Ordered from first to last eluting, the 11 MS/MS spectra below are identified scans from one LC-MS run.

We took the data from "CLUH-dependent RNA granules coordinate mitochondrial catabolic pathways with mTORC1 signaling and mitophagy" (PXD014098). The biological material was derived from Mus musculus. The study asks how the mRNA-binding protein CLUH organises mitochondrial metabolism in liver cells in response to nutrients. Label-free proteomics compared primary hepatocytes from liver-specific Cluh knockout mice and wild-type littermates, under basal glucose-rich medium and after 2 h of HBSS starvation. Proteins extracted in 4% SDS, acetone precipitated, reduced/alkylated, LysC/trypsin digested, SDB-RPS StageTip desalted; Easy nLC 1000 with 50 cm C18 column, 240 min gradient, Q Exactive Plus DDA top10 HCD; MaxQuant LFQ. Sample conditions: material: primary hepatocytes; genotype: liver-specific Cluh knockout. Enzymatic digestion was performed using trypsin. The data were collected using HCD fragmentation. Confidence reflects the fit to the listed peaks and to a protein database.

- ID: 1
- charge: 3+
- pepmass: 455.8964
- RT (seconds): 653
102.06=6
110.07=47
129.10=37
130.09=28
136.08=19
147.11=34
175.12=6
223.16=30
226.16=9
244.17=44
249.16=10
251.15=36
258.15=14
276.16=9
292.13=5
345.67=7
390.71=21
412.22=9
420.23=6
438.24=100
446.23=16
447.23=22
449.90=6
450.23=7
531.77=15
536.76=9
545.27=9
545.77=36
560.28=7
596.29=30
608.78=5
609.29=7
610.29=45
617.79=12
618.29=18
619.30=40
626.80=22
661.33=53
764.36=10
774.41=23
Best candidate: LYQRDREEEK
Reliability: almost certain
Peak labels: b9++ 610.29, y1-H2O+ 129.10, b8++ 545.77, y1+ 147.11, y1-NH3+ 130.09, y9++ 626.80, immonium Y 136.08, y9-NH3++ 618.29, y2-H2O+ 258.15, y9-H2O++ 617.79, a2+ 249.16, y2+ 276.16, y8++ 545.27, precursor-NH3+++ 450.23, y5++ 345.67, precursor-H2O+++ 449.90, immonium E 102.06

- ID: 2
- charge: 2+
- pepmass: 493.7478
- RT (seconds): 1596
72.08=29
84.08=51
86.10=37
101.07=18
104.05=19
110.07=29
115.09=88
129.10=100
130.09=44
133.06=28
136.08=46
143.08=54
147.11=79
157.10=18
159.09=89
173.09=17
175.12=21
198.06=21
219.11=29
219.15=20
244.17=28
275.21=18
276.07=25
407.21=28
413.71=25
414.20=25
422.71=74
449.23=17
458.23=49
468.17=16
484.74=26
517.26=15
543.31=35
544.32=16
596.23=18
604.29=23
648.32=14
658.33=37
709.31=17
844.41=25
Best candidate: AAWDHMKK
Reliability: almost certain
Peak labels: y1-H2O+ 129.10, immonium W 159.09, a2+ 115.09, y1+ 147.11, y6++ 422.71, b2+ 143.08, immonium K-NH3 84.08, y7++ 458.23, y1-NH3+ 130.09, y5+ 658.33, y4+ 543.31, immonium H 110.07, precursor-H2O++ 484.74, y6-NH3++ 414.20, y6-H2O++ 413.71, y6+ 844.41, immonium M 104.05, y2+ 275.21, y7-H2O++ 449.23

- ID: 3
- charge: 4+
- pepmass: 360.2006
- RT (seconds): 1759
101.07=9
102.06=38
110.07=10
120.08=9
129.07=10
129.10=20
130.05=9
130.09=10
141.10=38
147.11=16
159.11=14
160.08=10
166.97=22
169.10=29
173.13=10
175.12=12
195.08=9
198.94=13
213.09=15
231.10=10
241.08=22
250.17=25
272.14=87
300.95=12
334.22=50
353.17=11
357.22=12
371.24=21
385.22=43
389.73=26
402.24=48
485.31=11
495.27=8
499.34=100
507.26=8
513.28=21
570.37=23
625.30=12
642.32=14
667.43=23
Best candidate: RDLQEEPAPVRK
Reliability: almost certain
Peak labels: y4+ 499.34, b2+ 272.14, y6++ 334.22, b3+ 385.22, immonium E 102.06, int PA-CO 141.10, int PA 169.10, y7-H2O++ 389.73, y4++ 250.17, y6+ 667.43, y5+ 570.37, b4+ 513.28, y1-H2O+ 129.10, y1+ 147.11, b5+ 642.32, b5-NH3+ 625.30, a3+ 357.22, y1-NH3+ 130.09, immonium Q 101.07, b4-H2O+ 495.27

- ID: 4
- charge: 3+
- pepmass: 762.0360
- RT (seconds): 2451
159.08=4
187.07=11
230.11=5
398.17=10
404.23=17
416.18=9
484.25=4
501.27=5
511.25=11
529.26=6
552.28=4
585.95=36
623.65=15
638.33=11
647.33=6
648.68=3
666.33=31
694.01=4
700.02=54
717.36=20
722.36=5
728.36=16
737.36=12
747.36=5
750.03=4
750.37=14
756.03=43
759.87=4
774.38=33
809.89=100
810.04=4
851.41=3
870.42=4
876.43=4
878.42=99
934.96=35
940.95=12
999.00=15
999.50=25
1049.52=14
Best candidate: GETGALHANTSGSPSVREEQRT
Reliability: highly likely
Peak labels: y15++ 809.89, y16++ 878.42, y20+++ 700.02, precursor-H2O+++ 756.03, y17++ 934.96, y14++ 774.38, b7+ 666.33, y19++ isotope 999.50, y13++ 717.36, y3+ 404.23, y19++ 999.00, y20++ 1049.52, b8+ 737.36, b19++ 940.95, b6-H2O+ 511.25, b2+ 187.07, a7+ 638.33, b5-H2O+ 398.17, b5+ 416.18, b6+ 529.26, a6+ 501.27, int TGA 230.11, a2+ 159.08, b18++ 876.43, b9+ 851.41

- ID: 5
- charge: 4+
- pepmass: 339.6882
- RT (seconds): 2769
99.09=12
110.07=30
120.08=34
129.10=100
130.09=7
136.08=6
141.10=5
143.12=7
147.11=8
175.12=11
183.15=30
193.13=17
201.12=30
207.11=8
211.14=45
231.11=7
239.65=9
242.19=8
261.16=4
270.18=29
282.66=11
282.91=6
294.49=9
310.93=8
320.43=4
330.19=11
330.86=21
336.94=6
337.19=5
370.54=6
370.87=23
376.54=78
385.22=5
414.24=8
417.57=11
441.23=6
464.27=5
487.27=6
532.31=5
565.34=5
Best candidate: DLHQRIDRFR
Reliability: almost certain
Peak labels: y8+++ 376.54, immonium F 120.08, a2+ 201.12, immonium H 110.07, y7+++ 330.86, y8++++ 282.66, y1+ 175.12, y3++ 239.65, y9+++ 414.24, y9++++ 310.93, y8++++ isotope 282.91, y7-NH3++ 487.27, int RID 385.22

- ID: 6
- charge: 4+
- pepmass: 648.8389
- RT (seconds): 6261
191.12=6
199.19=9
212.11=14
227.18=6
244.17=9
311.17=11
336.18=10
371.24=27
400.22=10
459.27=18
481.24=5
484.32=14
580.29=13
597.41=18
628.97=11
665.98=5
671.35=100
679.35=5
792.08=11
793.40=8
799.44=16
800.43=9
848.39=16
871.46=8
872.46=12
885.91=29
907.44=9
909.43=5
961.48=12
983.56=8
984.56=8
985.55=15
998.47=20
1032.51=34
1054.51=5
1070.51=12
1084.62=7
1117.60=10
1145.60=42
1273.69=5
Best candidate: AFNIERAHDERSEASGPQLLPVR
Reliability: highly likely
Peak labels: b16++ 885.91, y3+ 371.24, b18++ 998.47, y5+ 597.41, b15-H2O++ 848.39, y4+ 484.32, y21+++ 792.08, b9+ 1054.51, b18+++ 665.98

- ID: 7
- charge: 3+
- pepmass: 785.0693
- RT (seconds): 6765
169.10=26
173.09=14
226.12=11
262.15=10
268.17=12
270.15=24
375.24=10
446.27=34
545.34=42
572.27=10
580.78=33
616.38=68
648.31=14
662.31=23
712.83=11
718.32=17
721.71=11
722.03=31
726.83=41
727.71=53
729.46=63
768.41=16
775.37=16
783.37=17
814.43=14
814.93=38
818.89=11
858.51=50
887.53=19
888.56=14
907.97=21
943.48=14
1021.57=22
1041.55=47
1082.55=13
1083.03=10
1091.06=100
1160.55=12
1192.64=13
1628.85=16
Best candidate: ATPGAQRYSQTGNYELAVALSR
Reliability: almost certain
Peak labels: y20++ 1091.06, y6+ 616.38, y7+ 729.46, y20+++ 727.71, y8+ 858.51, y5+ 545.34, y4+ 446.27, b3+ 270.15, y9+ 1021.57, b2+ 173.09, y20-NH3++ 1082.55, y11+ 1192.64, int PGA 226.12, y3+ 375.24, y2+ 262.15

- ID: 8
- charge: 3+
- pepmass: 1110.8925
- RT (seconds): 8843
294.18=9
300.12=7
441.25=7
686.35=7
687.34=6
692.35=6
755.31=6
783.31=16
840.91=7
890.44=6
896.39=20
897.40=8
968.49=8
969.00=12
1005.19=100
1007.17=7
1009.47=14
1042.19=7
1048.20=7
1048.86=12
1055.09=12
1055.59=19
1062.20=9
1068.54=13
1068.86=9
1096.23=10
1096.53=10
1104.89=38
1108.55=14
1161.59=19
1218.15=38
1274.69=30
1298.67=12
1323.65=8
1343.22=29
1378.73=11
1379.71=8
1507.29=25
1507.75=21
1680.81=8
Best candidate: STEPC[Carbamidomethyl]AHLLVSSIGVVGTAEQNRTHSASFFK
Reliability: highly likely
Peak labels: y28+++ 1005.19, y23++ 1218.15, precursor-H2O+++ 1104.89, y24++ 1274.69, y25++ 1343.22, y28++ 1507.29, b8+ 896.39, y22++ 1161.59, b7+ 783.31, b9+ 1009.47, b10+ 1108.55, y20++ 1068.54, y18++ isotope 969.00, y26++ 1378.73, y2+ 294.18, y15+ 1680.81, y18++ 968.49, y29+++ 1048.20, y6+ 686.35, b3-H2O+ 300.12, y3+ 441.25, y15++ 840.91, int PC[Carbamidomethyl]AHLL 692.35, y16++ 890.44, a7+ 755.31

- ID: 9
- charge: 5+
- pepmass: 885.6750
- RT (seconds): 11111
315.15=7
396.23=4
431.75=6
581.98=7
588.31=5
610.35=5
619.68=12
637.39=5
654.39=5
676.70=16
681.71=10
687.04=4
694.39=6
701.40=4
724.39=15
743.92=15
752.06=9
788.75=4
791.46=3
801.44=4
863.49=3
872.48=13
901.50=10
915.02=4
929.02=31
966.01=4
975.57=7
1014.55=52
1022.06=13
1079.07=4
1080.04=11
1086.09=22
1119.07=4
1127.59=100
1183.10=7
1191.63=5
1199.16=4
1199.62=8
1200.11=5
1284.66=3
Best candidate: AAREILHAIGKIPEDEIWQPEPESLDVPARPITSTFLER
Reliability: highly likely
Peak labels: y20++ 1127.59, y18++ 1014.55, b17++ 929.02, b19++ 1086.09, y18+++ 676.70, y13++ 743.92, b19+++ 724.39, b16++ 872.48, b18++ 1022.06, b17+++ 619.68, y16++ 901.50, b18+++ 681.71, y20+++ 752.06, int WQ 315.15, b9+ 975.57, y21-NH3++ 1183.10, b16+++ 581.98, b8++ 431.75, y12++ 694.39, b6+ 654.39, y10++ 610.35, y21++ 1191.63, b12++ 637.39, y17++ 966.01, y14++ 801.44, y19++ 1079.07, b7++ 396.23, b7+ 791.46, y22++ 1284.66

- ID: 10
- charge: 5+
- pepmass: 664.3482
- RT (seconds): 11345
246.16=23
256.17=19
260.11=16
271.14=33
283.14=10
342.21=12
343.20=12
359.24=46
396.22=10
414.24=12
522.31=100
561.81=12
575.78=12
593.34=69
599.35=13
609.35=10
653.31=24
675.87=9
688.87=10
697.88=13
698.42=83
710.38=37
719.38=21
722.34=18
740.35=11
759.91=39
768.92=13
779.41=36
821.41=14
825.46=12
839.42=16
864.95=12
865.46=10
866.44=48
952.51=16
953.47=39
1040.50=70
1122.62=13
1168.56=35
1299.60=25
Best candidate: AALSAGKVPPETIDSVIVGNVMQSSSDAAYLAR
Reliability: almost certain
Peak labels: y4+ 522.31, b8+ 698.42, y10+ 1040.50, y5+ 593.34, y8+ 866.44, y3+ 359.24, b16-H2O++ 759.91, y9+ 953.47, b15-H2O++ 710.38, y7+ 779.41, y11+ 1168.56, int VGN 271.14, y12+ 1299.60, int PPETID 653.31, y2+ 246.16, b15++ 719.38, b3+ 256.17, int MQ 260.11, b16++ 768.92, b12+ 1122.62, b7+ 599.35, b17++ 825.46, b4+ 343.20, b5+ 414.24, y3-NH3+ 342.21, y11-H2O++ 575.78, b12++ 561.81, b5-H2O+ 396.22, b13-H2O++ 609.35, b14++ 675.87

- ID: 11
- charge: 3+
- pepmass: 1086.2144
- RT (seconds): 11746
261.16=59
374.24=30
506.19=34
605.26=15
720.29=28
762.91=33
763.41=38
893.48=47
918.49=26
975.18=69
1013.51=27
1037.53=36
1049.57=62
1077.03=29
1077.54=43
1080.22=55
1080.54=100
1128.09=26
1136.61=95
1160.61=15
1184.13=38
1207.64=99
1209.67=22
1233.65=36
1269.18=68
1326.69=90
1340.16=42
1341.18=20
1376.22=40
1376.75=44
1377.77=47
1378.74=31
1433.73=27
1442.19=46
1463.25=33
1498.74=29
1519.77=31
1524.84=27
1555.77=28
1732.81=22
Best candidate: FADGDVDAVLSRANATEFGLASGVFTRDINK
Reliability: almost certain
Peak labels: precursor-NH3+++ 1080.54, y11+ 1207.64, y10+ 1136.61, y25++ 1326.69, y24++ 1269.18, y9+ 1049.57, y2+ 261.16, precursor-H2O+++ 1080.22, y7+ 893.48, y13+ 1377.77, b28++ 1442.19, y26++ 1376.22, y22++ 1184.13, y14++ isotope 763.41, y23++ 1233.65, b5+ 506.19, y14++ 762.91, y29++ 1519.77, y3+ 374.24, b29++ 1498.74, b30++ 1555.77, b7+ 720.29, y14+ 1524.84, y27++ 1433.73, y29+++ 1013.51, b17+ 1732.81, b6+ 605.26